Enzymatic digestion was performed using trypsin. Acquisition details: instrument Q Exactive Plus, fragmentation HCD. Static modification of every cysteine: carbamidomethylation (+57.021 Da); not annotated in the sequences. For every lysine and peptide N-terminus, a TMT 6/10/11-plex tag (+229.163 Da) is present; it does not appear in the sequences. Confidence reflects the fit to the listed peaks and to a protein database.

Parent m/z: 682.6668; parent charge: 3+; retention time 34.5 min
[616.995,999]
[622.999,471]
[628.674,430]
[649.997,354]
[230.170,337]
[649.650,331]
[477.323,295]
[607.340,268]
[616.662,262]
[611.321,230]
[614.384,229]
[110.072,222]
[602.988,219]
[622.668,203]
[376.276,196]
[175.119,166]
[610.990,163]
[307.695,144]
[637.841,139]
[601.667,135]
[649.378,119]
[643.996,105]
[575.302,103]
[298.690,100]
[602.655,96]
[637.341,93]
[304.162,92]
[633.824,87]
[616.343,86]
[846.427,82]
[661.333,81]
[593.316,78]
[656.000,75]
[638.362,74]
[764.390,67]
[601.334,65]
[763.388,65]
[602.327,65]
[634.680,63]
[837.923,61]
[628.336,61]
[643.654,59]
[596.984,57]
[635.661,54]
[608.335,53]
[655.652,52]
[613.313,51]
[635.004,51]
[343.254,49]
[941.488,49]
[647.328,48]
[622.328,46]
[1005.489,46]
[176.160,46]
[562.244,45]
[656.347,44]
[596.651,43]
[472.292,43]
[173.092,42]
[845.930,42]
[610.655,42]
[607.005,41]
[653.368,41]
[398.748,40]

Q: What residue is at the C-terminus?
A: It is lysine (K).

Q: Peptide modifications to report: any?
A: Yes, specifically oxidation on M5, oxidation on M8 and phosphorylation on S9.

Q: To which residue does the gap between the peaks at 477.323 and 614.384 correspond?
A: With a residue mass of 137.059, histidine (H) matches the gap of 137.061.

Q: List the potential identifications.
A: LESGM[Oxidation]QNM[Oxidation]S[Phospho]IHTK
P(correct): 99%

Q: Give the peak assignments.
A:
Imm-H: 110.072
tag ion: 230.170
y3-H2O(2+): 298.690
y3(2+): 307.695
b1: 343.254
y1: 376.276
y5-H3PO4(2+): 398.748
b2: 472.292
y2: 477.323
y8-H3PO4(2+): 593.316
y3: 614.384
b4: 616.343
prec-CH4SO(3+): 661.333
b5: 763.388
b7-CH4SO: 941.488
b7: 1005.489

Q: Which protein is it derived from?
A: Keratin, type II cytoskeletal 8 (Krt8, P11679), residues 408 to 420.

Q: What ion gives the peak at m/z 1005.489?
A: m/z 1005.489 = b7; the first 7 residues (LESGMQN), charge 1+.

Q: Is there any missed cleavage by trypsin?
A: Count: 0.

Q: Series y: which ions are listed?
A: y1, y2 and y3.